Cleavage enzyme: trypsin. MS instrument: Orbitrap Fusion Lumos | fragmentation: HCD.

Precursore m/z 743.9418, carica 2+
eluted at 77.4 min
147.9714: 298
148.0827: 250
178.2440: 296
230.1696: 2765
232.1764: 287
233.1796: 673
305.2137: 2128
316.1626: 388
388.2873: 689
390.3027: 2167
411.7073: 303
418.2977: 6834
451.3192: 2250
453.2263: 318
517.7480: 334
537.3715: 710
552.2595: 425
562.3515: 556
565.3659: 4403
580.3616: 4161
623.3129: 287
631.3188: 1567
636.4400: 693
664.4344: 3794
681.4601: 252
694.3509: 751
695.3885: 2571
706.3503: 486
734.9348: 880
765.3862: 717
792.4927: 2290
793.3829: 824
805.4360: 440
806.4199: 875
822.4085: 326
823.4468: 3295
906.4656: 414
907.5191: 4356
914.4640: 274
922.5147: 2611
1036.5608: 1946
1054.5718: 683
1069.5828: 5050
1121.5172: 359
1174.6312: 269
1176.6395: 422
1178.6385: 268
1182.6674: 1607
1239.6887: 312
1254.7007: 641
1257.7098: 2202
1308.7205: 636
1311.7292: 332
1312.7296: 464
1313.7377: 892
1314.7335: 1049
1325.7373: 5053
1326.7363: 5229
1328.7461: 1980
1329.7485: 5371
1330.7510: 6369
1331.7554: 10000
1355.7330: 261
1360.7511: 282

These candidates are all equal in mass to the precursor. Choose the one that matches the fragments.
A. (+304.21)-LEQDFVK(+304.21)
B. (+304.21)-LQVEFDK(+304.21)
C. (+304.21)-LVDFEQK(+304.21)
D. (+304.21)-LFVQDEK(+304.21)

Pick D, (+304.21)-LFVQDEK(+304.21). The counts of b and y ions that match are 4 for A, 4 for B, 4 for C and 12 for D.

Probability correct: 99%
Assigned peaks:
451.32  y(1)
580.36  y(2)
695.39  y(3)
823.45  y(4)
922.51  y(5)
1069.58  y(6)
418.30  b(1)
565.37  b(2)
664.43  b(3)
792.49  b(4)
907.52  b(5)
1036.56  b(6)
562.35  y(2)-H2O
805.44  y(4)-H2O
806.42  y(4)-NH3
390.30  a(1)
537.37  a(2)
636.44  a(3)
734.93  p-H2O++
305.21  cleaved tag